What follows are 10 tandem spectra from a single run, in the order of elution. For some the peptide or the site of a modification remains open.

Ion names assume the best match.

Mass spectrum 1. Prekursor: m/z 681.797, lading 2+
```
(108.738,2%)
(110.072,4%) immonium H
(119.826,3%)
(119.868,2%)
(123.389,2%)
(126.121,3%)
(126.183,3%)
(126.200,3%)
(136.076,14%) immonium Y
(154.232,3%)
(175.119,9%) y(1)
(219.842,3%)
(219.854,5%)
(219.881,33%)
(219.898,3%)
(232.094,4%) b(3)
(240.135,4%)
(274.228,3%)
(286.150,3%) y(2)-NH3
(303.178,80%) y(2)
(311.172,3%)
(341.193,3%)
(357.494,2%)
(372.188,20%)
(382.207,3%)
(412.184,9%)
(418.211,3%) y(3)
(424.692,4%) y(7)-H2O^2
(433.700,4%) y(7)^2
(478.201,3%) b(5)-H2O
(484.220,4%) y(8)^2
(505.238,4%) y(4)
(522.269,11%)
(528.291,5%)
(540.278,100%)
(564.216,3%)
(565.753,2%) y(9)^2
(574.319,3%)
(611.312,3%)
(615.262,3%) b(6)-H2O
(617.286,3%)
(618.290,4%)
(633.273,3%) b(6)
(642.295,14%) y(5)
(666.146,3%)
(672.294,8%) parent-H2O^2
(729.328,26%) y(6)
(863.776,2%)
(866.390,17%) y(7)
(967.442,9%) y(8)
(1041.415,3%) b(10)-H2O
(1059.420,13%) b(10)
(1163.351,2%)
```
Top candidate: SGSYTHSHSDQR picked at isotope +1 (99%)

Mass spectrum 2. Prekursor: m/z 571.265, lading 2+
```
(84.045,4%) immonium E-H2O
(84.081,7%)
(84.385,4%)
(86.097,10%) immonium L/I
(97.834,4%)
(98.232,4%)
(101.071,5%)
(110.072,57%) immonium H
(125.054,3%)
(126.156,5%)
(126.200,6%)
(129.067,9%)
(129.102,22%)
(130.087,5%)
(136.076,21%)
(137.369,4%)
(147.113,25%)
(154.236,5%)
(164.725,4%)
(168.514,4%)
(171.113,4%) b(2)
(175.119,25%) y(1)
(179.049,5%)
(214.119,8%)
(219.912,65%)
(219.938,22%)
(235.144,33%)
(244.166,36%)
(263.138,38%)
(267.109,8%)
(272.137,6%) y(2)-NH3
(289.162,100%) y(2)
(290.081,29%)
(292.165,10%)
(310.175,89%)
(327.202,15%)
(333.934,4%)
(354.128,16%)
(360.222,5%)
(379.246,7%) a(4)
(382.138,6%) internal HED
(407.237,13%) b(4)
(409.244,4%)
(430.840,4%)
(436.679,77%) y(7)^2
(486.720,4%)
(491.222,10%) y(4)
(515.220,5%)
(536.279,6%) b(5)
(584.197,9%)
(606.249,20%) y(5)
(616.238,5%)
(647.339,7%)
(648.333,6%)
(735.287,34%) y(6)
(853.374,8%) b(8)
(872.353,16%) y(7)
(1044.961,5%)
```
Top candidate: LGVHEDSN(+0.98)NR (99%)
Organism: Drosophila melanogaster

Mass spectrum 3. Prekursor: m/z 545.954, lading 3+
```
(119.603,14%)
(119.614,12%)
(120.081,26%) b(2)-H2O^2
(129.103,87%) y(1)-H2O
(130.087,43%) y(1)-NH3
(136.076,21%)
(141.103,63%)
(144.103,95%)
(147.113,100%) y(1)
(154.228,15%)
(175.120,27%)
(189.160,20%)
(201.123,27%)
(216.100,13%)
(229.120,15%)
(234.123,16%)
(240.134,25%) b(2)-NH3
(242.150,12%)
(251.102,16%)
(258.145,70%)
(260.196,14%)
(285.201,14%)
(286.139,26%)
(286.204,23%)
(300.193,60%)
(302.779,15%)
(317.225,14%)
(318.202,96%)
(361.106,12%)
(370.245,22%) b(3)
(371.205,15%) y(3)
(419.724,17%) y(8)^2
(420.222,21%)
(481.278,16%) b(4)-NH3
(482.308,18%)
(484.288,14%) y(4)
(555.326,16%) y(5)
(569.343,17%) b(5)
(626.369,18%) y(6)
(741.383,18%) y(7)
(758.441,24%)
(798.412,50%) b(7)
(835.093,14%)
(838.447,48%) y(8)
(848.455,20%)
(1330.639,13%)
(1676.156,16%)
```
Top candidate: K(+57.02)AIQANDPDAAISHK (50%); alternatively (+57.02)-KAIQANDPDAAISHK (20%); alternatively another sequence or form (30%)

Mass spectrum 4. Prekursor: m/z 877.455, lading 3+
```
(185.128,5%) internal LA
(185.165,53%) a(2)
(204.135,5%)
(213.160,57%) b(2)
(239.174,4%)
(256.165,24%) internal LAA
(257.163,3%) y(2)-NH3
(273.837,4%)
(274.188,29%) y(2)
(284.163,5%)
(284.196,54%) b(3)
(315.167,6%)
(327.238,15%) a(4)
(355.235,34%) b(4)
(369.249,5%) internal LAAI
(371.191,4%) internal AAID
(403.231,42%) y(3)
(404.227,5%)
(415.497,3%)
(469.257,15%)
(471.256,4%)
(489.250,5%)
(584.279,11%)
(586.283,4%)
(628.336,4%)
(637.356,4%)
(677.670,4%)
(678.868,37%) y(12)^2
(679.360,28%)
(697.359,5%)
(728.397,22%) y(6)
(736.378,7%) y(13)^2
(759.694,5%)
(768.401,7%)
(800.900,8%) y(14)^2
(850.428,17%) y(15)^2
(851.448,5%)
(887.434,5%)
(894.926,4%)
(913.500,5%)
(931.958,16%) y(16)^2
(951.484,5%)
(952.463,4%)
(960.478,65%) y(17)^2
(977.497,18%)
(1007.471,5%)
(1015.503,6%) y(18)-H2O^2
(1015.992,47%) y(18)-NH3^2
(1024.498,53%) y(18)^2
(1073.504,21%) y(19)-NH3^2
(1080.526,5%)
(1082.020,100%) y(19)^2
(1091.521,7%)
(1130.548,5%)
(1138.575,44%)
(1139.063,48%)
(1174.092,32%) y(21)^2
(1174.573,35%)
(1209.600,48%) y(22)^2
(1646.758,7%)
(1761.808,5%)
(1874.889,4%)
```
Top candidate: VLAAIDQGYVEDSSGNR(+14.02)IPLDEVR (70%); alternatively VLAAIDQGYVED(+14.02)SSGNRIPLDEVR (5%); alternatively another sequence or form (25%)

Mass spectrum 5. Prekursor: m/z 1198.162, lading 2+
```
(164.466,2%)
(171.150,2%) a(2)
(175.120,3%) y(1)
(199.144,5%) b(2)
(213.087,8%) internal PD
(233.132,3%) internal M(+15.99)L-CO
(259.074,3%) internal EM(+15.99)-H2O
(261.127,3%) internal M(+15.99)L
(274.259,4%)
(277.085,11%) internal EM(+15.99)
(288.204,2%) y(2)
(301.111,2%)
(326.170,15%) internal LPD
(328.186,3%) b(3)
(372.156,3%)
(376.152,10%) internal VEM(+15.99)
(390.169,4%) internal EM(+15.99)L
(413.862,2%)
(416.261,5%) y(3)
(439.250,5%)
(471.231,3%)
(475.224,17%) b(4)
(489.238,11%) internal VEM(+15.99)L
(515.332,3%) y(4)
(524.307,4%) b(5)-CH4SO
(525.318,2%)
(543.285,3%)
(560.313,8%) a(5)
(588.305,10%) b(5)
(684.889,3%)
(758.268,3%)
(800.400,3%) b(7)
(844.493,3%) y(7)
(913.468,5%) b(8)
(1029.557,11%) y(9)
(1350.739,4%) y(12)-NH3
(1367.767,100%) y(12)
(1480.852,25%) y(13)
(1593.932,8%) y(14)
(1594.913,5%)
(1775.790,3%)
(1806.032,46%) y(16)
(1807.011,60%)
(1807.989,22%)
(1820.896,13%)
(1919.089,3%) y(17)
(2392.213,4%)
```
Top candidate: VVEM(+15.99)LPDILPQLGQETVVQLR picked at isotope +2 (99%)
Organism: Drosophila melanogaster

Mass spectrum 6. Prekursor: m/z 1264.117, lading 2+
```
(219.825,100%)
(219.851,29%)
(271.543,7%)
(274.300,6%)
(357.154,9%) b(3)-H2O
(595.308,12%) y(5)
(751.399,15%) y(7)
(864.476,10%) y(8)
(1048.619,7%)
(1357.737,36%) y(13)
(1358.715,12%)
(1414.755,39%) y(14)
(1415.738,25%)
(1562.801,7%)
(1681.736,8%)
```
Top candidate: STWFSEVQM(+15.99)GPPDAILGVTEAFK picked at isotope +1 (90%)

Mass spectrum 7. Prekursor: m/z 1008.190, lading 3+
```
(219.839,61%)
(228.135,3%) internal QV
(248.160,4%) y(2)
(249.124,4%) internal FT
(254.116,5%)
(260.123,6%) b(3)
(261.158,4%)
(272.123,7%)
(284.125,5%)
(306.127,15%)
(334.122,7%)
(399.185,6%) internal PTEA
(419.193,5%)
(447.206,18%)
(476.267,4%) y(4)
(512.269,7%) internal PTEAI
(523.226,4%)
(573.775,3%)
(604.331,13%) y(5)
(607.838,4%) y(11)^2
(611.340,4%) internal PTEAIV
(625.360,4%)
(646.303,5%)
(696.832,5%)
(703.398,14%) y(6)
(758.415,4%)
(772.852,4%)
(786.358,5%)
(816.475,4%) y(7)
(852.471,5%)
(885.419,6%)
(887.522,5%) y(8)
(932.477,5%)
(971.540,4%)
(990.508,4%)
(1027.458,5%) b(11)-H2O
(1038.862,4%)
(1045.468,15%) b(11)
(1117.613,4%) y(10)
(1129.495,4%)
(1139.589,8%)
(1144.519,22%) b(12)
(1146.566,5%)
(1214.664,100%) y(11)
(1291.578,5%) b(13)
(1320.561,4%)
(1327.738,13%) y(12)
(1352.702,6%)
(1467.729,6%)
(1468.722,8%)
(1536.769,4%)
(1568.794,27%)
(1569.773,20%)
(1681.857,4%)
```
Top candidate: TASPMGDGTQVVFTTSLIPTEAIVQLDTK picked at isotope +2 (90%)
Organism: Drosophila melanogaster

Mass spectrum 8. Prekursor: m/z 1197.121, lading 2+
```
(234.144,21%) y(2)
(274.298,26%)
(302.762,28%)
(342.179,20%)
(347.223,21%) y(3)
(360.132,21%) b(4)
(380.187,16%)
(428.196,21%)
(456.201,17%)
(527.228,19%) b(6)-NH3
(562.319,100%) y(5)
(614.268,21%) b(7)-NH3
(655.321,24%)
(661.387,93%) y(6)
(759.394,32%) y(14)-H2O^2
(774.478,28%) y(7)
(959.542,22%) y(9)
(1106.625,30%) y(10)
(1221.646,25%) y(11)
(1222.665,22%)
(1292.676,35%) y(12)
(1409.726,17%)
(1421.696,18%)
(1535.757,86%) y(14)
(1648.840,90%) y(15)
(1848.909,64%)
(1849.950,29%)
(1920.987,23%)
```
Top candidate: MGGNLASIINEADFNAIVSQLSK picked at isotope +1 (98%)
Organism: Drosophila melanogaster

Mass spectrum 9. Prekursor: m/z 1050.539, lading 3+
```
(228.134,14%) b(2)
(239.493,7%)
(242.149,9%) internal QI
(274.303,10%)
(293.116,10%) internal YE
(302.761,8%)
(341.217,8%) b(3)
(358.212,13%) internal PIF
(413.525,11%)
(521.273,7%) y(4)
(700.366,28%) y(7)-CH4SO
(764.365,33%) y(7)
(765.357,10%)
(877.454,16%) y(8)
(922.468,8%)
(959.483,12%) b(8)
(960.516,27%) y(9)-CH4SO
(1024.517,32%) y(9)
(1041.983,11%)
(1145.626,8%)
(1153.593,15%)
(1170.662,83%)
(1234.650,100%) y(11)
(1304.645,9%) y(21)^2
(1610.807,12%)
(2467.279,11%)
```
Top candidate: INIAQYQQISYYEWLPIFLGGENM(+15.99)LK picked at isotope +2 (90%)

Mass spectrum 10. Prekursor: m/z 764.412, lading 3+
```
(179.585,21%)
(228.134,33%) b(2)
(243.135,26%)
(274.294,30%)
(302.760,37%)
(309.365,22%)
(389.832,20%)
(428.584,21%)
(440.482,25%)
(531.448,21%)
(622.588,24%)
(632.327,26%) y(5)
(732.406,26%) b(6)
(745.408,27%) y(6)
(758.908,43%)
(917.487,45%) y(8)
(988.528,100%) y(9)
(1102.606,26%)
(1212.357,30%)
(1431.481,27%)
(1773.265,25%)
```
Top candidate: VQLYDILESQLATALQELDK picked at isotope +1 (90%)
Organism: Drosophila melanogaster

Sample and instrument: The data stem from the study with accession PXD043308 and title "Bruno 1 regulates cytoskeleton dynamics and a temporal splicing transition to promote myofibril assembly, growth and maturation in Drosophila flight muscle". This sample is of Drosophila melanogaster origin. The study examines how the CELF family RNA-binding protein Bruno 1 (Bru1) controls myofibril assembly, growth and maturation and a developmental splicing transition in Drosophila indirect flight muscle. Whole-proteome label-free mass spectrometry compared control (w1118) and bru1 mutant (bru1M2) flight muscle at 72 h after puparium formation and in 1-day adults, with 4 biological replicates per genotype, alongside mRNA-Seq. The sample: material: flight muscle. The digesting enzyme was trypsin. Fragment spectra were generated by HCD and measured on Q Exactive HF.